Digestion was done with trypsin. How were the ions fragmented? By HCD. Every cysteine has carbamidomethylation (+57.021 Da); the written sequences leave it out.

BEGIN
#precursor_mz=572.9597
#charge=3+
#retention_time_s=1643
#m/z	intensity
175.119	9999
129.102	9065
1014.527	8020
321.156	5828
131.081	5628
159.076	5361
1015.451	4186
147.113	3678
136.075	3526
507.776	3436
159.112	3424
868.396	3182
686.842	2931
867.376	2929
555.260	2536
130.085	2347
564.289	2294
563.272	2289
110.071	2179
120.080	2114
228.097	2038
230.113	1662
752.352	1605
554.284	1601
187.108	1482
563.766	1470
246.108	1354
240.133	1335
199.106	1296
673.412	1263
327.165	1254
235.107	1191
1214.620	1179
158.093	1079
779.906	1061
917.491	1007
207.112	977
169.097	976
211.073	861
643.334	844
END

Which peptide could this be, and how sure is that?
- SASVSAAEPEDKGDIIK	0.99

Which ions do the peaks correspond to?
129.102 y1-H2O, 130.085 y1-NH3, 131.081 a2, 147.113 y1, 159.076 b2, 228.097 b3-H2O, 230.113 internal SAA, 246.108 b3, 327.165 b4-H2O, 507.776 y9^2+, 643.334 y12^2+, 686.842 y13^2+, 779.906 y15^2+, 917.491 y8, 1214.620 y11

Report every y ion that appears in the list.
y1, y8, y9, y11, y12, y13 and y15.

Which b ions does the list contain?
b2 and b3.

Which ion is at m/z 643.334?
That's y12^2+ at m/z 643.334, in other words the last 12 residues (AAEPEDKGDIIK), charge 2+.

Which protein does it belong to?
Intermembrane lipid transfer protein VPS13A (Vps13a, Q5H8C4, Mus musculus), residues 1017 to 1033.